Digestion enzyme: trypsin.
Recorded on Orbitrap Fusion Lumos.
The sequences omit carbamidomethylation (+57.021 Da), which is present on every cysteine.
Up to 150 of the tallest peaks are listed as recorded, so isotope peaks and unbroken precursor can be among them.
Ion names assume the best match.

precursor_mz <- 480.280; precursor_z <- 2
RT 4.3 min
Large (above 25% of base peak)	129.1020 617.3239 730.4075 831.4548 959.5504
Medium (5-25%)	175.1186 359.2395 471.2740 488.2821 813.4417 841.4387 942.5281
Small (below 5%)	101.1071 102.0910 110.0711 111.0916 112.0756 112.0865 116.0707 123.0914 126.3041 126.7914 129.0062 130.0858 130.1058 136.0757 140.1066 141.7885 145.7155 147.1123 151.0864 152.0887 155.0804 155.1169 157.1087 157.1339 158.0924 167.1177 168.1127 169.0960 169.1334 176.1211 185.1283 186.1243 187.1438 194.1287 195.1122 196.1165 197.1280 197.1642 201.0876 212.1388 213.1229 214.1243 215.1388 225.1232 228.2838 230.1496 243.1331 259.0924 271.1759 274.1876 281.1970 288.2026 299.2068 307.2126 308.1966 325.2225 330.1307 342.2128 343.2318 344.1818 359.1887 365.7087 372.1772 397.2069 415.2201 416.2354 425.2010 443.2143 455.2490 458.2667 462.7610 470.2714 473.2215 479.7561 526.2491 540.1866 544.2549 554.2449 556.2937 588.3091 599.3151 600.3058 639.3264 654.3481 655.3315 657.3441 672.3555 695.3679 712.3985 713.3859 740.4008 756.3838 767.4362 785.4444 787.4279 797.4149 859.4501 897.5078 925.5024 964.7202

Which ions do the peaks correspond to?
y1 +R at 175.12, y2 +I at 288.20, y3 +A at 359.24, y4 +E at 488.28, y5 +E at 617.32, y6 +L at 730.41, y6++ at 365.71, y7 +T at 831.45, y7++ at 416.24, b2 +KT at 230.15, b3 +L at 343.23, b6 +EEA at 672.36, b7 +I at 785.44, y1-H2O at 157.11, y1-NH3 at 158.09, y2-NH3 at 271.18, y3-NH3 at 342.21, y4-H2O at 470.27, y5-H2O at 599.32, y6-H2O at 712.40, y6-NH3 at 713.39, y7-H2O at 813.44, b2-H2O at 212.14, b2-NH3 at 213.12, b3-H2O at 325.22, b4-NH3 at 455.25, b6-H2O at 654.35, b6-NH3 at 655.33, a1 at 101.11, prec-H2O++ at 471.27, prec at 959.55, internal AI-CO at 157.13, internal AI at 185.13, internal TL-CO at 187.14, internal TL-H2O at 197.13, internal EA at 201.09, internal TL at 215.14, internal LE-H2O at 225.12, internal LE at 243.13, internal EE at 259.09, internal EEA at 330.13, internal TLE at 344.18, internal LEE at 372.18, internal LEEA at 443.21, internal TLEE at 473.22, imm R-NH3 at 112.09, y1 iso1 at 176.12, b2-NH3 iso1 at 214.12

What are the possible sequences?
KTLEEAIR
P(correct): 99%